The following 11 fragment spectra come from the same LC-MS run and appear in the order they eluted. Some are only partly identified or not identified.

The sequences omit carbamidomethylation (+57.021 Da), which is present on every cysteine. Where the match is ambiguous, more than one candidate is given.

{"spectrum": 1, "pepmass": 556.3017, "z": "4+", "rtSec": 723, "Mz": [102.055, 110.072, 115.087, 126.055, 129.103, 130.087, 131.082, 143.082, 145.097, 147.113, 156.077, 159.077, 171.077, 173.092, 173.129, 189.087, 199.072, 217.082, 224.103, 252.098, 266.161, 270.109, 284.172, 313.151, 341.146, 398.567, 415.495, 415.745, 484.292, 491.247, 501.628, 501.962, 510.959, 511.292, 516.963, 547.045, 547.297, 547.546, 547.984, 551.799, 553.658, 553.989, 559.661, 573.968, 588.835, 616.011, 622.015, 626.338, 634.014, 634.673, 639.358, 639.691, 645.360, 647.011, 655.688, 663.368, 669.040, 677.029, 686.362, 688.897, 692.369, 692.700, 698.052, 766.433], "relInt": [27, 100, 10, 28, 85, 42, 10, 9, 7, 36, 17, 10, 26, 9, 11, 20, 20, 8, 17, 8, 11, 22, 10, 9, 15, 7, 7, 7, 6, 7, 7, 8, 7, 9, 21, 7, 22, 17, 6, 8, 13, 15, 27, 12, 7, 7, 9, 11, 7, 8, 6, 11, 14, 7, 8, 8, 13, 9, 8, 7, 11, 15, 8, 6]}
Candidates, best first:
- ESAAADKRPTVRPRSDVTHK isolated at M+1	fairly confident, 90%
PTMs: none
Chemical formula: C92H157N33O31
Monoisotopic mass: 2220.1723 Da
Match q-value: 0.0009
Interpreted peaks: y1 = 147.113 | y2 = 284.172 | y4 = 484.292 | y13 3+ = 516.963 | y14 3+ = 559.661 | y17 3+ = 645.360 | y18 3+ = 669.040 | y19 3+ = 698.052 | b2 = 217.082 | b19 3+ = 692.369 | y1-H2O = 129.103 | y1-NH3 = 130.087 | y2-H2O = 266.161 | y10-H2O 2+ = 588.835 | y11-H2O 2+ = 639.358 | y13-NH3 2+ = 766.433 | b2-H2O = 199.072 | b3-H2O = 270.109 | b4-H2O = 341.146 | a1 = 102.055 | a2 = 189.087 | precursor-NH3 4+ = 551.799 | int AA-CO = 115.087 | int SA-CO = 131.082 | int AA = 143.082 | int SA = 159.077 | immonium H = 110.072 | b19 3+ M+1 = 692.700

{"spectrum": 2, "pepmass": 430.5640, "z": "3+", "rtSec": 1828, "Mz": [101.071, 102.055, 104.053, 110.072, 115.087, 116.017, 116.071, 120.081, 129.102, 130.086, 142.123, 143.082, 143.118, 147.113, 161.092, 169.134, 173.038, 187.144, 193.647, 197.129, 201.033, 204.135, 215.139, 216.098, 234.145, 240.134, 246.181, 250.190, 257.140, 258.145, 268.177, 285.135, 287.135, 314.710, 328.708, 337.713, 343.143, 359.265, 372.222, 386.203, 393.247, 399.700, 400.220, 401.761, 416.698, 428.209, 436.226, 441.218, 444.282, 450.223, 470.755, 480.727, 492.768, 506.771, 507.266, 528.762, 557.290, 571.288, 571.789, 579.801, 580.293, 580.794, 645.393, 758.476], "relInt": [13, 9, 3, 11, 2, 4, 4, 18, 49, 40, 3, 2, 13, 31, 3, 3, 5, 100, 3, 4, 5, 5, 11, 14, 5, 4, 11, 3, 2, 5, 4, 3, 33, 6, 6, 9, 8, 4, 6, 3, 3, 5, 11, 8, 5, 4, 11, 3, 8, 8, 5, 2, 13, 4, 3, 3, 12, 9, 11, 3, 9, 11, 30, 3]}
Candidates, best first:
- KEGATQREIEK isolated at M+1	leaning, 65%
- KTKDDEGATPVK isolated at M+1	doubtful, 20%
Another sequence also explains some of the peaks.
Interpreted peaks (best match): y1 = 147.113 | y10 2+ = 580.794 | b2 = 258.145 | b4 = 386.203 | b9 2+ = 507.266 | b10 2+ = 571.789 | y1-H2O = 129.102 | y1-NH3 = 130.086 | b2-H2O = 240.134 | immonium Q = 101.071 | immonium E = 102.055

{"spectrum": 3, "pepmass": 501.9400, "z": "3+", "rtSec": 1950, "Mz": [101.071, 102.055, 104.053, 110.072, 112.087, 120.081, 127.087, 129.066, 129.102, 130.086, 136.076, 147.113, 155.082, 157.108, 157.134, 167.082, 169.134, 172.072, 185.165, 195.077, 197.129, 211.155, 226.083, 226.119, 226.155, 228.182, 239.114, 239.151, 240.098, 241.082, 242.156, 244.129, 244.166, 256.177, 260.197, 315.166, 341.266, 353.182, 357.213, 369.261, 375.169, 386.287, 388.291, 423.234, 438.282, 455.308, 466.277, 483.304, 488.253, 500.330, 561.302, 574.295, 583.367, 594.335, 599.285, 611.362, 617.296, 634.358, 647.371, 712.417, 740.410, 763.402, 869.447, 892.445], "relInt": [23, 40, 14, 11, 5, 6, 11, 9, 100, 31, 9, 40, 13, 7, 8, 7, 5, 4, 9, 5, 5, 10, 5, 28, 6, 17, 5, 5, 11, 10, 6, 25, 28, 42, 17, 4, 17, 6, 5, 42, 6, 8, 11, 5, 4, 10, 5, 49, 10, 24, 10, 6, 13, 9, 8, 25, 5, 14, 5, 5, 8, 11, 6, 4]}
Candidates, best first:
- RVLNQEEMDKIK isolated at M+1	confident, 99%
PTMs: none
Chemical formula: C63H111N19O21S
Monoisotopic mass: 1501.7923 Da
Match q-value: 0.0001
Interpreted peaks: y1 = 147.113 | y2 = 260.197 | y3 = 388.291 | y5 = 634.358 | y6 = 763.402 | y7 = 892.445 | b2 = 256.177 | b3 = 369.261 | b4 = 483.304 | b4 2+ = 242.156 | b5 = 611.362 | b6 = 740.410 | b7 = 869.447 | y1-H2O = 129.102 | y1-NH3 = 130.086 | b2-NH3 = 239.151 | b2-NH3 2+ = 120.081 | b4-NH3 = 466.277 | b5-NH3 = 594.335 | a2 = 228.182 | a3 = 341.266 | a4 = 455.308 | a5 = 583.367 | int DK = 244.129 | int DKI = 357.213 | int MDK = 375.169 | int MDKI = 488.253 | immonium Q = 101.071 | immonium E = 102.055 | immonium M = 104.053 | immonium R-NH3 = 112.087

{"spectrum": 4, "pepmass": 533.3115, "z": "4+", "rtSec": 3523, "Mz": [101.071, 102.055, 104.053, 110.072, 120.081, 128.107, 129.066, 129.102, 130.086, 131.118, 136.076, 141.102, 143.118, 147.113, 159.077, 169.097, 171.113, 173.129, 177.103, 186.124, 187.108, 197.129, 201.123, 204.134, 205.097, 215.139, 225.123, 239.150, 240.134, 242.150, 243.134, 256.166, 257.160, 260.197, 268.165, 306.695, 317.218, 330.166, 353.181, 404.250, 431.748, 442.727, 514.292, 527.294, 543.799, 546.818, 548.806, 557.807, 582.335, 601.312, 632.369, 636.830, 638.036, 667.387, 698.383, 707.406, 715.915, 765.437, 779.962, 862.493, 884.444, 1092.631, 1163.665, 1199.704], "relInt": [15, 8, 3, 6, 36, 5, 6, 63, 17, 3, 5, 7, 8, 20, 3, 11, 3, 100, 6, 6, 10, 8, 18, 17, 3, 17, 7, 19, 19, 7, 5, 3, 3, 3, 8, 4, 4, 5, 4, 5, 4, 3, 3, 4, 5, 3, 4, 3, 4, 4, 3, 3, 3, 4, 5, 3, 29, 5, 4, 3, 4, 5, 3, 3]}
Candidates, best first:
- SLEIQKPAVAPRHGLQSLGK isolated at M+1	confident, 99%
PTMs: none
Chemical formula: C94H161N29O27
Monoisotopic mass: 2128.2117 Da
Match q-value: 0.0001
Interpreted peaks: y1 = 147.113 | y2 = 204.134 | y3 = 317.218 | y4 = 404.250 | y10 = 1092.631 | y10 2+ = 546.818 | y11 = 1163.665 | y11 2+ = 582.335 | y13 2+ = 667.387 | y14 2+ = 715.915 | y15 2+ = 779.962 | b2 = 201.123 | b3 = 330.166 | y1-H2O = 129.102 | y1-NH3 = 130.086 | y2-H2O = 186.124 | y2-NH3 = 187.108 | y14-NH3 2+ = 707.406 | a2 = 173.129 | int PA-CO = 141.102 | int AV-CO = 143.118 | int PA = 169.097 | int AV = 171.113 | int LE-CO = 215.139 | int LE-H2O = 225.123 | int IQ = 242.150 | int LE = 243.134 | int QK = 257.160 | int PAV = 268.165 | immonium Q = 101.071 | immonium E = 102.055 | immonium H = 110.072

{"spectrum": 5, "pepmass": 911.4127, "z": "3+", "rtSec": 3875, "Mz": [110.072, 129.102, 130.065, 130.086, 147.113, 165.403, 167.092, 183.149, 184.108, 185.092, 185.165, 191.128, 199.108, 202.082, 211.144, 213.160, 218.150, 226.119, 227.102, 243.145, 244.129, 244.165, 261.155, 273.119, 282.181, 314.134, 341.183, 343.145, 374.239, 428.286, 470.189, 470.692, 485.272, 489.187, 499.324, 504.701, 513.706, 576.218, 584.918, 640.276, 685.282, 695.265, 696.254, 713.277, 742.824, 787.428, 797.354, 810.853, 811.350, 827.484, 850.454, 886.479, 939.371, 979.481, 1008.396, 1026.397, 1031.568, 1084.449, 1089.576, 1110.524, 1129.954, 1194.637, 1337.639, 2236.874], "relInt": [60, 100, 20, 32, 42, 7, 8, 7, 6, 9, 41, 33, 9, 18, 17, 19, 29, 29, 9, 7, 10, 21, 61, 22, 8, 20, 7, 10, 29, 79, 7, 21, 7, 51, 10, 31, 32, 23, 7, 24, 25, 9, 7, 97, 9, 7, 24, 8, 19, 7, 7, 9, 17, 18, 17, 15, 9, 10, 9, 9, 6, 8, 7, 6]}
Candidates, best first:
- RCGDSHPESPVGFGHMSTTGCVLNK isolated at M+2	fairly confident, 90%
PTMs: only the fixed ones
Chemical formula: C112H176N36O38S3
Monoisotopic mass: 2729.2108 Da
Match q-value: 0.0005
Interpreted peaks: y1 = 147.113 | y2 = 261.155 | y3 = 374.239 | y9 = 979.481 | y10 = 1110.524 | b4 = 489.187 | b5 = 576.218 | b6 = 713.277 | b8 = 939.371 | b8 2+ = 470.189 | b9 = 1026.397 | b9 2+ = 513.706 | b12 2+ = 640.276 | b15 2+ = 810.853 | y1-H2O = 129.102 | y1-NH3 = 130.086 | y2-H2O = 243.145 | y2-NH3 = 244.129 | b6-H2O = 695.265 | b6-NH3 = 696.254 | b9-H2O = 1008.396 | b9-H2O 2+ = 504.701 | a6 = 685.282 | int SP = 185.092 | int VL-CO = 185.165 | int PE-CO = 199.108 | int VL = 213.160 | int PE = 227.102 | int PES = 314.134 | int SPVG = 341.183 | immonium H = 110.072 | b8 2+ M+1 = 470.692 | b15 2+ M+1 = 811.350

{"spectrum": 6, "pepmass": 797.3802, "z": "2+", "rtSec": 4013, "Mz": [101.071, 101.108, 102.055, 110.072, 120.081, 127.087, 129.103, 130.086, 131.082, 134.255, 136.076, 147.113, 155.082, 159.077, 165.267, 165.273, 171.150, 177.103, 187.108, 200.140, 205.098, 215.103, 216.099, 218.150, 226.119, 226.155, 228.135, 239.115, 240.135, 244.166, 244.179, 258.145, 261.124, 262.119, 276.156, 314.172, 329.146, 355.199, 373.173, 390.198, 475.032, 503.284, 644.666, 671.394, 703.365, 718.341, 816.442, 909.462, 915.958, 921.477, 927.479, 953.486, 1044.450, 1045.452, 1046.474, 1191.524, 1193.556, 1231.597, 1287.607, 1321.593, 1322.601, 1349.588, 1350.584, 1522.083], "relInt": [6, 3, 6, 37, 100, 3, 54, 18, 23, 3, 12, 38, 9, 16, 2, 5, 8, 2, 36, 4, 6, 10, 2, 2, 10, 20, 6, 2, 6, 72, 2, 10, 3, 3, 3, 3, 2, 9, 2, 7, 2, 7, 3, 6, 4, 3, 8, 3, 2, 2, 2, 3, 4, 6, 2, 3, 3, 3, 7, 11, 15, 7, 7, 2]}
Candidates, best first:
- SAFGGGYYRGGFEPK isolated at M+1	tentative, 45%
Interpreted peaks: y1 = 147.113 | y2 = 244.166 | y8 = 953.486 | y12 = 1287.607 | b2 = 159.077 | b13 = 1349.588 | y1-H2O = 129.103 | y1-NH3 = 130.086 | y2-H2O = 226.155 | y3-H2O = 355.199 | a2 = 131.082 | a13 = 1321.593 | int FG-CO = 177.103 | int FG = 205.098 | int FGG = 262.119 | immonium K = 101.108 | immonium E = 102.055 | immonium F = 120.081 | immonium Y = 136.076 | a13 M+1 = 1322.601 | b13 M+1 = 1350.584

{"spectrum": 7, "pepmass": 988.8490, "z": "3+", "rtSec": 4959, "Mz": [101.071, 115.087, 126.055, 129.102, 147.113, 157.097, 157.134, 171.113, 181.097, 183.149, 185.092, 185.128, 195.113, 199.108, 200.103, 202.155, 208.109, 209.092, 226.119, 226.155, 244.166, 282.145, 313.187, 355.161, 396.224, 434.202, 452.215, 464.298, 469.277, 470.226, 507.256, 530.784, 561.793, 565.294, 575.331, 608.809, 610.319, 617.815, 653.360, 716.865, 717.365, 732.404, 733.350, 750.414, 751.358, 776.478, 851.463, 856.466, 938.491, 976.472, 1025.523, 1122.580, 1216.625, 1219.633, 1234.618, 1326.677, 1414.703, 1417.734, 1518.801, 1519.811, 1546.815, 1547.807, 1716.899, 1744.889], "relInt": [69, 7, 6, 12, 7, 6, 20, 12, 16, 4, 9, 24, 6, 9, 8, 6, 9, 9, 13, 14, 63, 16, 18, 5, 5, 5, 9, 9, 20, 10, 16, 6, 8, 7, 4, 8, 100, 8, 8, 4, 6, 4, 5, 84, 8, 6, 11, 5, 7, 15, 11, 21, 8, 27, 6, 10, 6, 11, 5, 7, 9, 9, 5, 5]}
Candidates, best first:
- LAQPPLRPPSPMSSSPTPPSSTPPSPQPK isolated at M+1	confident, 99%
PTMs: none
Chemical formula: C131H211N35O41S
Monoisotopic mass: 2962.5222 Da
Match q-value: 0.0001
Interpreted peaks: y1 = 147.113 | y2 = 244.166 | y4 = 469.277 | y6 = 653.360 | y7 = 750.414 | y8 = 851.463 | y9 = 938.491 | y10 = 1025.523 | y11 = 1122.580 | y11 2+ = 561.793 | y12 = 1219.633 | y12 2+ = 610.319 | y14 = 1417.734 | b2 = 185.128 | b3 = 313.187 | b7 = 776.478 | b15 = 1546.815 | y1-H2O = 129.102 | y2-H2O = 226.155 | y7-H2O = 732.404 | a2 = 157.134 | a15 = 1518.801 | int PS-CO = 157.097 | int PT-CO = 171.113 | int PT-H2O = 181.097 | int PS = 185.092 | int PP = 195.113 | int PT = 199.108 | int AQ = 200.103 | int QP = 226.119 | int PPS = 282.145 | int PPLR = 464.298 | int PPSST = 470.226 | int PPSPQ = 507.256 | immonium Q = 101.071 | a15 M+1 = 1519.811 | b15 M+1 = 1547.807

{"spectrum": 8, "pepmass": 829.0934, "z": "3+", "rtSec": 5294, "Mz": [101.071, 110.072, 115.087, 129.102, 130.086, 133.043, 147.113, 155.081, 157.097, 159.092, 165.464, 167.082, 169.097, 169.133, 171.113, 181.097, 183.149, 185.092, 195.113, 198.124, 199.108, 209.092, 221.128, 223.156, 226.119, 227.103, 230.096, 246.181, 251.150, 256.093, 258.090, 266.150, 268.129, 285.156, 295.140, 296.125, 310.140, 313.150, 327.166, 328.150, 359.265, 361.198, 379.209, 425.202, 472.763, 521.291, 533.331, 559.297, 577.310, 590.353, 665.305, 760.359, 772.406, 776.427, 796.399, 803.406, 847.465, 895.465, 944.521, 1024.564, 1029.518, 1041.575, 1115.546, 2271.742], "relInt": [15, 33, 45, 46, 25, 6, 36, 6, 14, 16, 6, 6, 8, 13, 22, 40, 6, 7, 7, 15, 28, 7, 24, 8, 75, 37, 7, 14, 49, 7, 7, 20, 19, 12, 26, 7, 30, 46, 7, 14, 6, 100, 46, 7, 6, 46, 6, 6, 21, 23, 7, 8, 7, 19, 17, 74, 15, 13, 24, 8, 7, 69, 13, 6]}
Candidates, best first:
- HLQPTPEPQSPTEPPAWGSSIVK isolated at M+2	confident, 99%
PTMs: none
Chemical formula: C112H171N29O35
Monoisotopic mass: 2482.2492 Da
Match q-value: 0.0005
Interpreted peaks: y1 = 147.113 | y2 = 246.181 | y3 = 359.265 | y5 = 533.331 | y6 = 590.353 | y7 = 776.427 | y8 = 847.465 | y9 = 944.521 | y9 2+ = 472.763 | y10 = 1041.575 | y10 2+ = 521.291 | b2 = 251.150 | b3 = 379.209 | b5 = 577.310 | b7 = 803.406 | b10 = 1115.546 | y1-H2O = 129.102 | y1-NH3 = 130.086 | b3-H2O = 361.198 | b5-H2O = 559.297 | a2 = 223.156 | int SP-CO = 157.097 | int SP-H2O = 167.082 | int PA = 169.097 | int PT-CO = 171.113 | int PT-H2O = 181.097 | int SP = 185.092 | int PP = 195.113 | int QP-CO = 198.124 | int PT = 199.108 | int PE-H2O = 209.092 | int QP = 226.119 | int PE = 227.103 | int PPA = 266.150 | int PQS-H2O = 295.140 | int TPE-H2O = 310.140 | int PQS = 313.150 | int QPT = 327.166 | int TPE = 328.150 | int PTPE = 425.202 | immonium Q = 101.071 | immonium H = 110.072 | immonium W = 159.092

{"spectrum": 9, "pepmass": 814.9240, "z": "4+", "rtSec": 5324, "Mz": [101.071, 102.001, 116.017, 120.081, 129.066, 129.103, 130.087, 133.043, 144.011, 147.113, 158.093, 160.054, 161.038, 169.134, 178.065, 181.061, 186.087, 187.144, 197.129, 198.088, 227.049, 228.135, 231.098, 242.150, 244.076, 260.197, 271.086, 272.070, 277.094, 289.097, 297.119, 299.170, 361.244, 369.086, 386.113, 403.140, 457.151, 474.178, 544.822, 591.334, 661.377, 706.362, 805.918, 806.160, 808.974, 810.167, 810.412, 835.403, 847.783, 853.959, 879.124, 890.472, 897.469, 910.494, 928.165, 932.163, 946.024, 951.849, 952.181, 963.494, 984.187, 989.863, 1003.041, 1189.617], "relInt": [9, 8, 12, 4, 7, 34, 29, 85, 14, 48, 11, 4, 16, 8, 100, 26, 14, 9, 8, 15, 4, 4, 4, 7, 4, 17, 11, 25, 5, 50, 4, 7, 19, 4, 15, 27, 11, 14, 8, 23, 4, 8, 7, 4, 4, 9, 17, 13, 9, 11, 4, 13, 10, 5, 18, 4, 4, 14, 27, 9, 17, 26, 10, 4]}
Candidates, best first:
- CQNALQQVVARQGRPVVICDKEDTETIK isolated at M+1	fairly confident, 85%
PTMs: only the fixed ones
Chemical formula: C135H231N43O46S2
Monoisotopic mass: 3254.6500 Da
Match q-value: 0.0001
Interpreted peaks: y1 = 147.113 | y2 = 260.197 | y3 = 361.244 | y5 = 591.334 | y6 = 706.362 | y7 = 835.403 | y8 = 963.494 | y22 3+ = 847.783 | y23 3+ = 890.472 | y24 3+ = 928.165 | y25 3+ = 951.849 | y26 3+ = 989.863 | b2 = 289.097 | b3 = 403.140 | b4 = 474.178 | y1-H2O = 129.103 | y1-NH3 = 130.087 | b2-H2O = 271.086 | b2-NH3 = 272.070 | b3-NH3 = 386.113 | b4-NH3 = 457.151 | a1 = 133.043 | precursor-H2O 4+ = 810.167 | precursor-NH3 4+ = 810.412 | int NA-CO = 158.093 | int PV-CO = 169.134 | int NA = 186.087 | int PV = 197.129 | int QV = 228.135 | int TE = 231.098 | int LQ = 242.150 | int NAL = 299.170 | immonium Q = 101.071 | y25 3+ M+1 = 952.181

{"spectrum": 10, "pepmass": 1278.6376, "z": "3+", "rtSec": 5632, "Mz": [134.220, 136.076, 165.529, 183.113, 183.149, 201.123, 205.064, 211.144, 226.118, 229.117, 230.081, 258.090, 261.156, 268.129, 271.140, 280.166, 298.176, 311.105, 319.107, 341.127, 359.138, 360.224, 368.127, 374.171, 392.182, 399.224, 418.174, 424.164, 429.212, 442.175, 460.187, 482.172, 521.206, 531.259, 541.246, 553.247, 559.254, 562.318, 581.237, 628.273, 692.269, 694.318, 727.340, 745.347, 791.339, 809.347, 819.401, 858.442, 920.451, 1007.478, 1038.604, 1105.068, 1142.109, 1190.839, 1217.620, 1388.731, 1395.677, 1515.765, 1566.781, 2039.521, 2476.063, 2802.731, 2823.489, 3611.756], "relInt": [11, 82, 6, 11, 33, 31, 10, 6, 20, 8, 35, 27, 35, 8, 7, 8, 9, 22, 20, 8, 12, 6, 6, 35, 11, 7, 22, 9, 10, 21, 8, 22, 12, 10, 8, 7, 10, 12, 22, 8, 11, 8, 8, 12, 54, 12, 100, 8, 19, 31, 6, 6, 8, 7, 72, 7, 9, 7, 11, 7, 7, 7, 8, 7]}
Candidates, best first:
- EVYM[Oxidation]GNVIQGGEGQAPTRQATLGAGLPISTPCTTVNK isolated at M+2	leaning, 70%
- EVYM[Oxidation]GNVIQ[Deamidated]GGEGQAPTRQATLGAGLPISTPCTTVNK isolated at M+1	doubtful, 10%
- EVYM[Oxidation]GNVIQGGEGQ[Deamidated]APTRQATLGAGLPISTPCTTVNK isolated at M+1	doubtful, 10%
The extra dalton could be deamidation or an isotope peak.
Interpreted peaks (best match): y2 = 261.156 | y3 = 360.224 | y5 = 562.318 | y7 = 819.401 | y8 = 920.451 | y9 = 1007.478 | y11 = 1217.620 | y15 = 1515.765 | y22 2+ = 1142.109 | b2 = 229.117 | b3 = 392.182 | b7 = 809.347 | b3-H2O = 374.171 | b4-H2O = 521.206 | b6-H2O = 692.269 | b7-CH4SO = 745.347 | b7-H2O = 791.339 | a2 = 201.123 | int LP-CO = 183.149 | int M[Oxidation]G = 205.064 | int LP = 211.144 | int PC = 258.090 | int GNV = 271.140 | int PIS-H2O = 280.166 | int PIS = 298.176 | int YM[Oxidation] = 311.105 | int M[Oxidation]GN = 319.107 | int TPC-H2O = 341.127 | int TPC = 359.138 | int YM[Oxidation]G = 368.127 | int PIST = 399.224 | int M[Oxidation]GNV = 418.174 | int TPCT = 460.187 | int YM[Oxidation]GN = 482.172 | int PCTTV = 559.254 | immonium Y = 136.076

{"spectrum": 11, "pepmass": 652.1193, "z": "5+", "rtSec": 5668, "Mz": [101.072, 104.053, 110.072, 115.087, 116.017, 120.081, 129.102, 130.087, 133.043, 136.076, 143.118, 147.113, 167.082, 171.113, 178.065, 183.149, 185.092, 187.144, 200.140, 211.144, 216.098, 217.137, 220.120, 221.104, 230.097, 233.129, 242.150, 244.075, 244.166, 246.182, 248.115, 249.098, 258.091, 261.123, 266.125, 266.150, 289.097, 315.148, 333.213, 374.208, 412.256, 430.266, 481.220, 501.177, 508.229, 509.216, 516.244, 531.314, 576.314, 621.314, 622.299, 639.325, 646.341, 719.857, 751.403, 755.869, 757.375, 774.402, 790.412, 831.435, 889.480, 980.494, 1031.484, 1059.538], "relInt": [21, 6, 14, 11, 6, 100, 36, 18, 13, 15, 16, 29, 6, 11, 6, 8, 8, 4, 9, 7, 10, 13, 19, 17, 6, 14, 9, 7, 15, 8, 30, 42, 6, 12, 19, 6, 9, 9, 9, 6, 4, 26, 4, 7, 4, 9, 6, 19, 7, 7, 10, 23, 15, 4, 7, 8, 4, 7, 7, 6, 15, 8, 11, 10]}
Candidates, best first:
- QHPYLFSQCQAIHCRAILPCQDTPSVK isolated at M+2	fairly confident, 85%
PTMs: only the fixed ones
Chemical formula: C141H220N42O41S3
Monoisotopic mass: 3253.5583 Da
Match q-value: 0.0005
Interpreted peaks: y1 = 147.113 | y2 = 246.182 | y3 = 333.213 | y4 = 430.266 | y5 = 531.314 | y6 = 646.341 | y7 = 774.402 | y9 = 1031.484 | y9 2+ = 516.244 | b2 = 266.125 | b5 = 639.325 | y1-H2O = 129.102 | y1-NH3 = 130.087 | y4-H2O = 412.256 | y7-NH3 = 757.375 | b2-H2O = 248.115 | b2-NH3 = 249.098 | b4-H2O = 508.229 | b4-NH3 = 509.216 | b5-H2O = 621.314 | b5-NH3 = 622.299 | a1 = 101.072 | int PS-H2O = 167.082 | int LP-CO = 183.149 | int PS = 185.092 | int LP = 211.144 | int SQ = 216.098 | int PC-CO = 230.097 | int PY-CO = 233.129 | int PC = 258.091 | int PY = 261.123 | int QC = 289.097 | int PYL = 374.208 | int PCQD = 501.177 | immonium H = 110.072 | immonium F = 120.081 | immonium C(cam) = 133.043 | immonium Y = 136.076

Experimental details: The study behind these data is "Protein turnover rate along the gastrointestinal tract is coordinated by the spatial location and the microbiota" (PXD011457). This one is from Mus musculus. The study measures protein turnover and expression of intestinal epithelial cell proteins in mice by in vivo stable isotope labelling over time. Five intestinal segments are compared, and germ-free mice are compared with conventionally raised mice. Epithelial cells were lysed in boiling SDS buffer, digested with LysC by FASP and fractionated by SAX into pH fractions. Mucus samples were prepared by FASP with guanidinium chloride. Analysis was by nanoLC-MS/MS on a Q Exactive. The sample: fraction: SAX fraction pH 11. Fragmentation method: HCD.